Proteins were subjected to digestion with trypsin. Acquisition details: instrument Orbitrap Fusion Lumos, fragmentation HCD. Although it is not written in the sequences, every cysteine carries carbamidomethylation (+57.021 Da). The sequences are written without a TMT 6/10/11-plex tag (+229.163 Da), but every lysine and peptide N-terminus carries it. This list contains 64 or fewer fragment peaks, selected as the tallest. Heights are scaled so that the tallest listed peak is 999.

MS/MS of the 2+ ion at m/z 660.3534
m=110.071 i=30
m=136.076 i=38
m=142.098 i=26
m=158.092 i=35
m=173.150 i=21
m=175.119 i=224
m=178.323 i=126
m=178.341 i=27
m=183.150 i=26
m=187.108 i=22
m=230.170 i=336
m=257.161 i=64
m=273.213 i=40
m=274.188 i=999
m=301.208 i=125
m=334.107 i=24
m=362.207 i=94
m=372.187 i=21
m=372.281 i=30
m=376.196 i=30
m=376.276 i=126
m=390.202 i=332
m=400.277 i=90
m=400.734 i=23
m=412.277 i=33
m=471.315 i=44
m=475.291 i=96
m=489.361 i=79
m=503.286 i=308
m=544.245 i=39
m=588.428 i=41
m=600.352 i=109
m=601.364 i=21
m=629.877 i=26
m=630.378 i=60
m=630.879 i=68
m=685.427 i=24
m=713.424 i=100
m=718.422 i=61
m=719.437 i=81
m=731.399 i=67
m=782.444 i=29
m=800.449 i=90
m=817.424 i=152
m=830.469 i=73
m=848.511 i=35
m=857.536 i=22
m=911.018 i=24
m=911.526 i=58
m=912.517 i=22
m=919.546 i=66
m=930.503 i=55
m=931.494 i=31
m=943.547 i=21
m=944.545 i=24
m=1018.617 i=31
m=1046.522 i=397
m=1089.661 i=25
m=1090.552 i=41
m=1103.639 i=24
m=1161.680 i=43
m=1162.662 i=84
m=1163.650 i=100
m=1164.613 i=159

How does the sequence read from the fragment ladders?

Since the precursor at m/z 660.3534 has charge 2+, its neutral mass is 1318.692 Da.

The y ladder begins at 19.018 (water plus a proton) and is read from the C-terminus:
y1 175.119: +156.101 = R
y2 274.188: +99.069 = V
y 817.424: +543.236 = residues not identified by this step
y 930.503: +113.079 = L/I
Delta (MH+ - last y): 389.20 = C(+57.02) with the terminal +229.16

b-ion series, N-terminus onward, starting at 1.007 (a proton):
b1 390.202: +389.195 = C(+57.02) with the terminal +229.16
b2 503.286: +113.084 = L/I
b4 713.424: +210.138 = possibly L/I + P (order not shown)
b5 800.449: +87.025 = S
b6 931.494: +131.045 = M
b7 1046.522: +115.028 = D
End of the b ladder to MH+ - H2O: 255.17 = possibly R + V (order not shown)

These steps get as far as CL(210.138 Da)SMDVR, leaving the gaps open. L = Leu or Ile.

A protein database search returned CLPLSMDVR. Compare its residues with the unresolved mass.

210.138 = PL (calculated 210.137)
The peptide's calculated mass is 1318.694 Da.

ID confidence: secure
Interpreted peaks: y1 175.119, y2 274.188, y7 817.424, y8 930.503, b1 390.202, b2 503.286, b4 713.424, b5 800.449, b6 931.494, b7 1046.522, y1-NH3 158.092, y2-NH3 257.161, y3-NH3 372.187, b5-H2O 782.444, a1 362.207, a2 475.291, a4 685.427, int(SMD) 334.107, int(PLSMD) 544.245, intact tag 230.170